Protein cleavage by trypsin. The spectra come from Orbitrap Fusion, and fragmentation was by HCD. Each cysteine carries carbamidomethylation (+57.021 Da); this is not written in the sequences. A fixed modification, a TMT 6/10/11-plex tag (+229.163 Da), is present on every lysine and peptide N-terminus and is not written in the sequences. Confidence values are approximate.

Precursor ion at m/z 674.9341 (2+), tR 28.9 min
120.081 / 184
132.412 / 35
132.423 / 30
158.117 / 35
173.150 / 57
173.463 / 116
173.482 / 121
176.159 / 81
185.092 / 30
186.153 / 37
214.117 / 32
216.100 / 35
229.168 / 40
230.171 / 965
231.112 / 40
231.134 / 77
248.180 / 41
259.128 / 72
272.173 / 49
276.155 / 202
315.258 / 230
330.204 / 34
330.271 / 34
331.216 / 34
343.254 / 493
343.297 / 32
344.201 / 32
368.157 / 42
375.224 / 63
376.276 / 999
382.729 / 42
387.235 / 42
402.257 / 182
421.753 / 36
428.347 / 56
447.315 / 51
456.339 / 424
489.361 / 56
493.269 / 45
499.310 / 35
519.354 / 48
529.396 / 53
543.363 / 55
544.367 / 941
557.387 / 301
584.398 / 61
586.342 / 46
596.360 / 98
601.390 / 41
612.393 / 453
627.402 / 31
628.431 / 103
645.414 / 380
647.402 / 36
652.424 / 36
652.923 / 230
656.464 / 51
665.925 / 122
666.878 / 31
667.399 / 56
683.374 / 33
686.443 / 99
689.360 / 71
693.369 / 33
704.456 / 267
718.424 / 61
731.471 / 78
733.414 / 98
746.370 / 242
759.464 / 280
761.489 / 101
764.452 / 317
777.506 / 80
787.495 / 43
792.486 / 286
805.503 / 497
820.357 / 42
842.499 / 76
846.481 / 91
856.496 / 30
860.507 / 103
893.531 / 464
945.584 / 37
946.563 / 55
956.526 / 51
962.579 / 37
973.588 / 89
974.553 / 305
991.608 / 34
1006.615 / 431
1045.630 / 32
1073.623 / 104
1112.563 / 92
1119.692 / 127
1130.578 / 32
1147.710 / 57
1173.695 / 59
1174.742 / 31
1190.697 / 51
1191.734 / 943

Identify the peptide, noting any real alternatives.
{"LLTFTPAK": 0.99}

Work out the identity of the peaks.
120.081: imm(F), 230.171: tag ion, 315.258: a1, 343.254: b1, 376.276: y1, 428.347: a2, 447.315: y2, 456.339: b2, 529.396: a3, 544.367: y3, 557.387: b3, 627.402: y4-H2O, 645.414: y4, 665.925: p-H2O++, 686.443: b4-H2O, 704.456: b4, 777.506: a5, 787.495: b5-H2O, 792.486: y5, 805.503: b5, 893.531: y6, 973.588: b7, 1006.615: y7

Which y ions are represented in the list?
y1, y2, y3, y4, y5, y6 and y7.

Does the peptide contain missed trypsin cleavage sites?
Zero.

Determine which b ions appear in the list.
b1, b2, b3, b4, b5 and b7.